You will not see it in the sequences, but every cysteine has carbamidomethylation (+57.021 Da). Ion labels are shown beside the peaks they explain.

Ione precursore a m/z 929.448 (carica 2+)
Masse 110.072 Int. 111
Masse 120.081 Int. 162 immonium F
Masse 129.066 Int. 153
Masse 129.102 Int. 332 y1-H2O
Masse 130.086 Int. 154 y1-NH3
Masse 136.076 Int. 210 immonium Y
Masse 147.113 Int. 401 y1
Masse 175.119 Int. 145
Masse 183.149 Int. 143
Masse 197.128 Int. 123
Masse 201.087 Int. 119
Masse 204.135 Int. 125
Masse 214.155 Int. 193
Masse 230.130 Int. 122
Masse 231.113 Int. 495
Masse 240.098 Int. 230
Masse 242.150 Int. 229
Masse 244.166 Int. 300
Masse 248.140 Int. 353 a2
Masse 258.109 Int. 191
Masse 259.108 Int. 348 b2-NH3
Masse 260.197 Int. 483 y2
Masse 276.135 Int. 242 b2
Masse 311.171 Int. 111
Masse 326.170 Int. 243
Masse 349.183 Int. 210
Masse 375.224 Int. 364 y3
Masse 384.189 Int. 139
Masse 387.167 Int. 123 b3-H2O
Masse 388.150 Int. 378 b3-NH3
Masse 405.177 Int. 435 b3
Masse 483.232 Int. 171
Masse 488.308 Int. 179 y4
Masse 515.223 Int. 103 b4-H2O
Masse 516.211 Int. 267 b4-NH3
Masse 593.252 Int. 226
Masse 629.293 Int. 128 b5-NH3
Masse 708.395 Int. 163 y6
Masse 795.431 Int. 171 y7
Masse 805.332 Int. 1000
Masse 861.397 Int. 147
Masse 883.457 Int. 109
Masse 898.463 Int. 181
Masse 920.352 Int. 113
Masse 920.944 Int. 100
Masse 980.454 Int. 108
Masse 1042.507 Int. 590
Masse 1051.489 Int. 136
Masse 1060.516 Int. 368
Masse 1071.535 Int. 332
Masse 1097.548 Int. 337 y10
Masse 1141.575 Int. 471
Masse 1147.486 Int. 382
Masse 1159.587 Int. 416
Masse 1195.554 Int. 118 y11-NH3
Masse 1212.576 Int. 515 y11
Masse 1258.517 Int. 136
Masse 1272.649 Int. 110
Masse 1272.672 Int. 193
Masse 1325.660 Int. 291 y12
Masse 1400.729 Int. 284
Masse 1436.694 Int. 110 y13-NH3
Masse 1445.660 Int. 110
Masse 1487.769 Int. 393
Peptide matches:
#1 QFEQLDTNSSGYIDLK (confident, 99%)
Modifications: none
Formula: C81H124N20O30
Monoisotopic mass: 1856.8792 Da
Backbone bonds with an ion: 11 of 15
Protein match: Plastin-2 (LOC118280711, A0A9R0DXQ2)
Neutral mass: 1856.881 Da
Specificity: one end was not made by the enzyme

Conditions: Species in the dataset: Spodoptera frugiperda and Trichoplusia ni. The sample: strain: Sf21; material: cells; extract: tryptic peptides, high pH reversed-phase prefractionated; method: MaxQuant Andromeda peak list, HCD FTMS. The sample was digested using trypsin. Charge deconvolution was applied to those fragments whose charge was readable.